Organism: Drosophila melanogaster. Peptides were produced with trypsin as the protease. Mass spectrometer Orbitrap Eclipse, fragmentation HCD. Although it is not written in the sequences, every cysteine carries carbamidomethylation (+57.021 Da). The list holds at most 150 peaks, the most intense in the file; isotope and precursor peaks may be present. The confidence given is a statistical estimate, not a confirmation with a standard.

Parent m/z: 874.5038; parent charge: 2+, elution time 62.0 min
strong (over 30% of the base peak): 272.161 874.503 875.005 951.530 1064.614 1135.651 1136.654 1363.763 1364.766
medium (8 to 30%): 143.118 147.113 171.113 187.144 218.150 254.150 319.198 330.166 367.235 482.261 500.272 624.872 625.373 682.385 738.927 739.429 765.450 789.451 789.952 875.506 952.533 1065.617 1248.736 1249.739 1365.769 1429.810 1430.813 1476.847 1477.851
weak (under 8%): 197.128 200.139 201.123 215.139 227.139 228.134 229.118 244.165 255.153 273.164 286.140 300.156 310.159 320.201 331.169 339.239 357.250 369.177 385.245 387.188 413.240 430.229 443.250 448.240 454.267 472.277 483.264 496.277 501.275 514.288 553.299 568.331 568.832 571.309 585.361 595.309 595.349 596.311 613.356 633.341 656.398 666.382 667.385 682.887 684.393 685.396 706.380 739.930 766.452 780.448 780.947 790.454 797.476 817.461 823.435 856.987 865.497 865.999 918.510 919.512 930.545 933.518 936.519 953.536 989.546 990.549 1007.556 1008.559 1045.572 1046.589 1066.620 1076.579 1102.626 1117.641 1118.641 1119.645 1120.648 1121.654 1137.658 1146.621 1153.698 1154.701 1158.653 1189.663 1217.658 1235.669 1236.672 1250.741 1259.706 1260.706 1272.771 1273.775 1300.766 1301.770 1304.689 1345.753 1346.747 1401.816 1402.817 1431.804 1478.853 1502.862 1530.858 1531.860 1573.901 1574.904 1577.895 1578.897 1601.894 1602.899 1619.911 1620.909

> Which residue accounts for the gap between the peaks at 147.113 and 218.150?
The gap equals 71.037 and corresponds to alanine (A), which has a residue mass of 71.037.

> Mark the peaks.
143.12 a2, 147.11 y1, 171.11 b2, 187.14 internal IT-CO, 197.13 internal IT-H2O, 200.14 y2-H2O, 201.12 y2-NH3, 215.14 internal IT, 218.15 y2, 229.12 internal ID, 244.17 a3, 254.15 b3-H2O, 255.15 b3-H2O 13C, 272.16 b3, 273.16 b3 13C, 300.16 internal DIA, 319.20 y3, 320.20 y3 13C, 330.17 internal TID, 331.17 internal TID 13C, 357.25 a4, 367.24 b4-H2O, 385.25 b4, 413.24 internal IDIA, 430.23 y4-H2O, 443.25 internal ITID, 448.24 y4, 472.28 a5, 482.26 b5-H2O, 483.26 b5-H2O 13C, 500.27 b5, 501.28 b5 13C, 568.33 y9^2, 568.83 y9^2 13C, 585.36 a6, 595.31 y5, 595.35 b6-H2O, 596.31 y5 13C, 613.36 b6, 624.87 y10^2, 625.37 y10^2 13C, 633.34 internal WK[+42.0470]FE, 656.40 a7, 666.38 b7-H2O, 667.39 b7-H2O 13C, 682.39 y11^2, 682.89 y11^2 13C, 684.39 b7, 685.40 b7 13C, 738.93 y12^2, 739.43 y12^2 13C, 739.93 y12^2 13C2, 765.45 y6, 766.45 y6 13C, 780.45 y13-H2O^2, 780.95 y13-H2O^2 13C, 789.45 y13^2, 789.95 y13^2 13C, 790.45 y13^2 13C2, 797.48 b8, 865.50 prec-H2O^2, 866.00 prec-H2O^2 13C, 874.50 prec^2, 875.01 prec^2 13C, 875.51 prec^2 13C2, 933.52 y7-H2O, 951.53 y7, 952.53 y7 13C, 953.54 y7 13C2, 1064.61 y8, 1065.62 y8 13C, 1066.62 y8 13C2, 1117.64 y9-H2O, 1118.64 y9-H2O 13C, 1119.65 y9-H2O 13C2, 1135.65 y9, 1136.65 y9 13C, 1137.66 y9 13C2, 1153.70 b10, 1154.70 b10 13C, 1248.74 y10, 1249.74 y10 13C, 1250.74 y10 13C2, 1272.77 a11, 1273.78 a11 13C, 1300.77 b11, 1301.77 b11 13C, 1345.75 y11-H2O, 1346.75 y11-H2O 13C, 1363.76 y11, 1364.77 y11 13C, 1365.77 y11 13C2, 1401.82 a12, 1402.82 a12 13C, 1429.81 b12, 1430.81 b12 13C, 1476.85 y12, 1477.85 y12 13C, 1478.85 y12 13C2, 1502.86 a13, 1530.86 b13, 1531.86 b13 13C, 1573.90 a14, 1574.90 a14 13C, 1577.90 y13, 1578.90 y13 13C, 1601.89 b14, 1602.90 b14 13C

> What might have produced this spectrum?
GITIDIALWK[+42.0470]FETAK, probability 90%

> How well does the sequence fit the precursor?
Theoretical m/z = 874.5033, thus error = +0.6 ppm.

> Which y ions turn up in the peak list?
y1, y2, y3, y4, y5, y6, y7, y8, y9, y10, y11, y12 and y13.

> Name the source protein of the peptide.
Elongation factor 1-alpha 1 (eEF1alpha1, P08736), residues 70 to 84.

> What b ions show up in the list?
b2, b3, b4, b5, b6, b7, b8, b10, b11, b12, b13 and b14.